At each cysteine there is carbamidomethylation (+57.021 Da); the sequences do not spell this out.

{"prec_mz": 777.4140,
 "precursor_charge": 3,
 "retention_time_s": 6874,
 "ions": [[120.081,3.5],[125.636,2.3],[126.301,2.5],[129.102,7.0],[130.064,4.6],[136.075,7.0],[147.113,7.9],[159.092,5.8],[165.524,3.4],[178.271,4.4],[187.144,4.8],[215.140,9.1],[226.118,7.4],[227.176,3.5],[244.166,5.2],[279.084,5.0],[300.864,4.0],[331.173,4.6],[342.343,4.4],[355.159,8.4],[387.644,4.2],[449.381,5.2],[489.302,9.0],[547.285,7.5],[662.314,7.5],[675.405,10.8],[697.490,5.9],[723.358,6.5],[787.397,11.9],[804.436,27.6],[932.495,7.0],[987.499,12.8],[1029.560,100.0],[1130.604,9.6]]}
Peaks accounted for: y1 +K at 147.113, y5 at 489.302, y7 +SV at 675.405, y8 +E at 804.436, y9 +Q at 932.495, y10 +P at 1029.560, y11 +T at 1130.604, b2 +LT at 215.140, y1-H2O at 129.102, a2 at 187.144, internal PQ at 226.118, internal PQE at 355.159, immonium W at 159.092
Possible identities: {"LTLDVWTNGSITPQESVSLAAK": "90%"}
Theoretical neutral mass: 2329.2165 Da | Mass error: +1.6 ppm | Intensity explained: 65% | Backbone bonds with an ion: 8 of 21 | Taxon: Staphylococcus aureus | Order not shown by the fragments: L1-T2, L3-I11, S16-V17, S18-A21

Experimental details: The sample was obtained from Staphylococcus aureus. Proteins were cut into peptides with trypsin. Run on Orbitrap Fusion Lumos.